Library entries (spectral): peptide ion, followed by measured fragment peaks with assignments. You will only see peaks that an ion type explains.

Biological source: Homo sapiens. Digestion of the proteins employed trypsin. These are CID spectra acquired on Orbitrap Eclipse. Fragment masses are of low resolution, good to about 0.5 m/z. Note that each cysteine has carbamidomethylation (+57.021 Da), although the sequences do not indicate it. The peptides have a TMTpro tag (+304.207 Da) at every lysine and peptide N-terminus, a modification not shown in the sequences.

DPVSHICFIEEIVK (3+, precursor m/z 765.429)
420.4 123 b1
451.3 468 y1
452.4 53 y1 M+1
477.4 60 b6++
550.4 560 y2
551.4 137 y2 M+1
557.4 111 b7++
631.0 283 b8++
663.5 168 y3
664.6 73 y3 M+1
687.5 399 b9++
703.4 77 b4
752.0 232 b10++
792.5 135 y4
796.7 42 y10++
816.6 999 b11++
872.9 723 b12++
921.6 230 y5
922.7 482 b13++
938.1 148 y13++
953.5 45 b6
1034.6 52 y6
P(correct): 0.99